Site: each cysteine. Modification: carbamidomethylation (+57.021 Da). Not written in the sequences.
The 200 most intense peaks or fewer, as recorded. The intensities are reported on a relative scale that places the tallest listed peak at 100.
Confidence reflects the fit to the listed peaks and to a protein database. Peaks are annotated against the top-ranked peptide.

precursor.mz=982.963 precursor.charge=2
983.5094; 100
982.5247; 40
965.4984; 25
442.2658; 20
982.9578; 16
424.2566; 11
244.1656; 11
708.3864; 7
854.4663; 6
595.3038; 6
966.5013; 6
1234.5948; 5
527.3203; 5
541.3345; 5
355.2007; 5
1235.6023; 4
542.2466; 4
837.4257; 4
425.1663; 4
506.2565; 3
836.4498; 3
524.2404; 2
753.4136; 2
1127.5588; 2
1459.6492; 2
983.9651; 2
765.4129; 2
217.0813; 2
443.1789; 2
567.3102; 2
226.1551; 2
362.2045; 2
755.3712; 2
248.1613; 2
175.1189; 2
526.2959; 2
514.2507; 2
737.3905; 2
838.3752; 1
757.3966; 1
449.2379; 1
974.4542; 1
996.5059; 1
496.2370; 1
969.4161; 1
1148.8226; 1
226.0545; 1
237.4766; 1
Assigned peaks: y2 +TK 248.1613 | y3 +N 362.2045 | y4 +S 449.2379 | y5 +G 506.2565 | y8 +SNM 838.3752 | y9 +M 969.4161 | b2 +KP 226.1551 | b6 755.3712 | b8 +IQ 996.5059 | b9 +M 1127.5588 | precursor-NH3++ 974.4542
Rank 1: KPDREEIQMSNMGSNTK
Assignment confidence: probable, 90%
Theoretical neutral mass: 1963.9092 Da; Explained intensity: 6%; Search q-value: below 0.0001; From protein: Catenin delta-1 (CTNND1, O60716); Location: 882-898; Protein's organism: Homo sapiens; Neutral mass: 1963.911 Da; Order not shown by the fragments: K1-P2, D3-E6, I7-Q8, S10-M12, T16-K17

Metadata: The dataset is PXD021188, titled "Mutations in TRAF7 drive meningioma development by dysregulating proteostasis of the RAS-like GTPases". Taxonomy: Homo sapiens. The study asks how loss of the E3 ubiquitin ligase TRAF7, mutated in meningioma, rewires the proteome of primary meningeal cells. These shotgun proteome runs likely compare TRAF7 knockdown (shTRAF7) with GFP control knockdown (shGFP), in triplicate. Tryptic digests of meningeal cells; about 3 µg peptides on an Ultimate 3000 RSLCnano with in-house C18 column and 140 min gradient, coupled to a Q Exactive HF; data-dependent top-16 acquisition, positive mode, HCD. The sample: material: primary meningeal cells; extract: tryptic digest, total proteome. Protease: trypsin. Data were collected on Q Exactive HF.